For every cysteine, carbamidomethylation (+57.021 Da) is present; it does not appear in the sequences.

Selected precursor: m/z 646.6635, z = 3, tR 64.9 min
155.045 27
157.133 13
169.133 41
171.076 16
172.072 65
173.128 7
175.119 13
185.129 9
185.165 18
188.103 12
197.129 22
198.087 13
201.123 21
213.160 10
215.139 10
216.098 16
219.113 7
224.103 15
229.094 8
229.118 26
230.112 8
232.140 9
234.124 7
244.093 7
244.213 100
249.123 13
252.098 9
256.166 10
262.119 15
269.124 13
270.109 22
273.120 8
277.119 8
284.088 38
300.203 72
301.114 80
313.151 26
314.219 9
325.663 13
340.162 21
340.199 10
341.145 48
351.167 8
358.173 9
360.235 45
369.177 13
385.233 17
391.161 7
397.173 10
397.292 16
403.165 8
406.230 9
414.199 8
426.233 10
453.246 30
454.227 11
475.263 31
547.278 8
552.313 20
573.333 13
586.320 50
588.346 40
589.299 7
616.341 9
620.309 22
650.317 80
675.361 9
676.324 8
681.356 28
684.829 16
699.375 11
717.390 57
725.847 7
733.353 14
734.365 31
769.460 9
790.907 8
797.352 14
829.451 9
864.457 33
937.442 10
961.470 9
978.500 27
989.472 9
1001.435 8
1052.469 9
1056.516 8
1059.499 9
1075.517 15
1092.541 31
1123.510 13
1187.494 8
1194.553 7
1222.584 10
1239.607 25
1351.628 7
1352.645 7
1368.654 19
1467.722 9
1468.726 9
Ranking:
- QSAAIVEFNNFEIDGRK | 99%
PTMs: none; Theoretical neutral mass: 1936.9643 Da; Explained intensity: 39%; Cleavages seen: 12 of 16; From protein: Enhancer binding protein 2 (EBP2), putative (EHI_056380, C4M6Y8); Species: Entamoeba histolytica; Residues whose order the peaks leave open: Q1-S2, G15-K17
Identified fragments: {"360.235": "y3", "475.263": "y4", "588.346": "y5", "717.390": "y6", "864.457": "y7", "978.500": "y8", "1092.541": "y9", "1239.607": "y10", "620.309": "y10^2", "1368.654": "y11", "684.829": "y11^2", "1467.722": "y12", "734.365": "y12^2", "790.907": "y13^2", "216.098": "b2", "358.173": "b4", "961.470": "y8-17", "1075.517": "y9-17", "1222.584": "y10-17", "1351.628": "y11-17", "676.324": "y11-17^2", "725.847": "y12-17^2", "198.087": "b2-18", "269.124": "b3-18", "270.109": "b3-17", "340.162": "b4-18", "341.145": "b4-17", "453.246": "b5-18", "454.227": "b5-17", "552.313": "b6-18", "681.356": "b7-18", "1056.516": "b10-18", "188.103": "a2", "230.112": "int(SAA)", "256.166": "int(AAI)", "391.161": "int(EFN)", "1468.726": "y12 iso1"}

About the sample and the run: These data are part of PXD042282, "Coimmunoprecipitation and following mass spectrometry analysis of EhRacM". Sample source (organism): Entamoeba histolytica HM-1:IMSS. The sample: strain: HM-1:IMSS; material: trophozoites; genotype: empty vector (pEhEx-HA mock); treatment: DSP crosslinking; medium: BIS medium; extract: anti-HA co-immunoprecipitation eluate. The proteins were cleaved with trypsin. The instrument used was Orbitrap Fusion Lumos.